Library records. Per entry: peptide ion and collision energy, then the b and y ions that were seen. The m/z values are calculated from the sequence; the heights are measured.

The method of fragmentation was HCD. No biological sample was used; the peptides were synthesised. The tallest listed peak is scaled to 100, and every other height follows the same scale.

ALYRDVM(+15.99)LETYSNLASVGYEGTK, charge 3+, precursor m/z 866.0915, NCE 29
147.113[6%] "y1";185.128[5%] "b2";305.182[12%] "y3";433.215[11%] "b7^2";434.225[12%] "y4";554.279[12%] "b9^2";597.288[11%] "y5";604.803[23%] "b10^2";619.320[5%] "b5";654.309[63%] "y6";
686.334[7%] "b11^2";718.388[16%] "b6";729.850[7%] "b12^2";753.378[23%] "y7";840.410[63%] "y8";843.414[45%] "b14^2";865.424[28%] "b7";911.447[100%] "y9";978.508[20%] "b8";1024.531[20%] "y10";
1107.550[40%] "b9";1138.574[21%] "y11";1208.598[31%] "b10";1225.606[23%] "y12";1371.661[16%] "b11"

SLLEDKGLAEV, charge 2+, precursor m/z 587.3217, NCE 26
118.086[22%] "y1";201.123[75%] "b2";247.129[10%] "y2";314.207[21%] "b3";318.166[6%] "y3";443.250[7%] "b4";464.261[5%] "b9^2";487.264[23%] "y9^2";528.782[14%] "b10^2";543.806[2%] "y10^2";
558.277[3%] "b5";616.366[5%] "y6";686.372[2%] "b6";731.393[28%] "y7";860.436[67%] "y8";927.515[41%] "b9";973.520[100%] "y9";1056.557[35%] "b10"

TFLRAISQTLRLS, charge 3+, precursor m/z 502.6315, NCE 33
106.050[4%] "y1";219.134[4%] "y2";249.123[13%] "b2";295.176[3%] "b5^2";351.719[2%] "b6^2";375.235[7%] "y3";488.319[20%] "y4";518.309[4%] "b4";572.844[9%] "y10^2";589.367[50%] "y5";
629.385[100%] "y11^2";644.380[3%] "b11^2";702.430[13%] "b6";702.920[23%] "y12^2";717.425[13%] "y6";789.462[14%] "b7";804.457[14%] "y7";917.541[4%] "y8";988.579[2%] "y9"

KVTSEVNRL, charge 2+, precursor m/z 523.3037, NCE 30
228.171[14%] "b2";288.203[1%] "y2";329.218[4%] "b3";402.246[2%] "y3";457.756[5%] "b8^2";501.314[7%] "y4";545.293[2%] "b5";630.357[5%] "y5";717.389[18%] "y6";818.437[100%] "y7";
917.505[36%] "y8"